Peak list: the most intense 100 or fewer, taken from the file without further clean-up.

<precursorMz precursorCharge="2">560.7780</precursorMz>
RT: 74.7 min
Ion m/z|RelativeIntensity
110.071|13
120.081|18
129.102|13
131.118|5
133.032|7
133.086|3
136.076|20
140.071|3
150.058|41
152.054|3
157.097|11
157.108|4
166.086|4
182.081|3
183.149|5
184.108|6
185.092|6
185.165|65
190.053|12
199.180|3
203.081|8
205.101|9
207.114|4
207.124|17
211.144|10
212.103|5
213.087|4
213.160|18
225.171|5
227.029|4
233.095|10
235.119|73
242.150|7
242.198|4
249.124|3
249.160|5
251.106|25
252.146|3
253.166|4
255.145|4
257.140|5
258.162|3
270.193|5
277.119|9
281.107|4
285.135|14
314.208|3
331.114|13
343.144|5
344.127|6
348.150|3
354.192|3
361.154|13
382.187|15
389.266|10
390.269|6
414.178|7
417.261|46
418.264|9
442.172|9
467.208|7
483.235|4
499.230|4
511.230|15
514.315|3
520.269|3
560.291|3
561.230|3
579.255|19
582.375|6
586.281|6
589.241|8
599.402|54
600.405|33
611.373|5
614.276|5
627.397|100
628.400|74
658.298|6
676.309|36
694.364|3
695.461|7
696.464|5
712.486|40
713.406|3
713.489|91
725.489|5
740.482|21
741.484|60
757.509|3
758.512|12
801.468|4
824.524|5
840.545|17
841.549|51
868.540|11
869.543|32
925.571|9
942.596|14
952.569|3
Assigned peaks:
  110.07 Imm-H
  120.08 Imm-F
  166.09 y1
  185.17 a2
  213.16 b2
  277.12 y2-H2O
  314.21 b3
  579.26 y4
  658.30 y5-H2O
  676.31 y5
Peptide call: IVTMPHFEF (0.90)
Mods: none
Mass error: -0.8 ppm
Share of listed intensity explained: 13%
Bonds covered: 5 of 8
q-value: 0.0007
Measured neutral mass: 1119.541 Da
Residues whose order the peaks leave open: I1-V2, H6-E8
Likely also present: RLFPLIQTM (2+), giving y1 150.06, y2 251.11, b2 270.19, b3 417.26, b4 514.32, b5 627.40, b6 740.48, b7 868.54

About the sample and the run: organism=Homo sapiens. Conditions of this sample: material: lung tumor tissue; clinical group: non-small cell lung carcinoma; extract: MHC class I immunoprecipitation (W6/32), eluted peptides. The peptides were not produced by a protease digestion step. The data come from orbitrap.